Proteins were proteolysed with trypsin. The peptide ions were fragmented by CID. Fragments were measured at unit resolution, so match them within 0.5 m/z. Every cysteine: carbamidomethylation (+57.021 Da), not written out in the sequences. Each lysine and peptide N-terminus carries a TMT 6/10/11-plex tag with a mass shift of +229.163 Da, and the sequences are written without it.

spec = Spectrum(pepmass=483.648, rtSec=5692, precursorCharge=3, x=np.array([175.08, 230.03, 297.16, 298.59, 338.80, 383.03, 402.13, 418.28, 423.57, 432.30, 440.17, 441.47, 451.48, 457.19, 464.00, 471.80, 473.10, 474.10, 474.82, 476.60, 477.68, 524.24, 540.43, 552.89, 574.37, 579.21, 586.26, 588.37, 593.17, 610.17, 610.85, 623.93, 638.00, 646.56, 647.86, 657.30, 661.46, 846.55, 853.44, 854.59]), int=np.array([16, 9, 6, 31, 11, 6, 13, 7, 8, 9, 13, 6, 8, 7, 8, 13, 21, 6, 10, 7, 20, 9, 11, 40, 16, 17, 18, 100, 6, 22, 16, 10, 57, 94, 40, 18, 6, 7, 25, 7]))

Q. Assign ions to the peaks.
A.
175.08	y(1)
402.13	y(4)
473.10	y(5)
586.26	y(6)
657.30	y(7)
853.44	y(9)
440.17	b(2)
298.59	b(3)++
432.30	b(6)++
524.24	b(8)++
552.89	b(9)++
588.37	b(10)++
638.00	b(11)++
418.28	y(9)-H2O++
579.21	b(3)-NH3 or b(10)-H2O++
477.68	prec-H2O+++
474.10	y(5) iso1
854.59	y(9) iso1

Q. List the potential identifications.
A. PLRPVALAGAVR (prob. 0.99)